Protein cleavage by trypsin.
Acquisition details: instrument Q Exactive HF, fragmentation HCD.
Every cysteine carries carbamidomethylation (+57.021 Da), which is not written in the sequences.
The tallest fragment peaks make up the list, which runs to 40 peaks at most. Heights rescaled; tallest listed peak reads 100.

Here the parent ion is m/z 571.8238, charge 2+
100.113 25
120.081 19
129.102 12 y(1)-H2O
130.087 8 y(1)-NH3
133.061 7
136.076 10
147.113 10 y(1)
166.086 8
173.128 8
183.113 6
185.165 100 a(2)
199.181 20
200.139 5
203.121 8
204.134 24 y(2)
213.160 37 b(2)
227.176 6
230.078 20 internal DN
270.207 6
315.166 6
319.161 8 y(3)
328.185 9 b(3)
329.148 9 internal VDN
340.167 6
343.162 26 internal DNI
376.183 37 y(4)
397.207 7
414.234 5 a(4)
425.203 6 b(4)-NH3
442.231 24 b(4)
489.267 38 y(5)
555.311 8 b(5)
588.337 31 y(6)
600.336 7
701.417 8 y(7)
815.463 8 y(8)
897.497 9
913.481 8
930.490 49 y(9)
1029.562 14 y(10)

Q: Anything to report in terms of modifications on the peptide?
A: No, none.

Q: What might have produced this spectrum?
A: IVDNIVIGDGK
Match confidence: 0.99
Could also be: n/a

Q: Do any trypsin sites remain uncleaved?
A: Zero.

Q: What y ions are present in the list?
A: y1, y2, y3, y4, y5, y6, y7, y8, y9 and y10.

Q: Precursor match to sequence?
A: Theory gives m/z 571.8244; the error is then -1.1 ppm.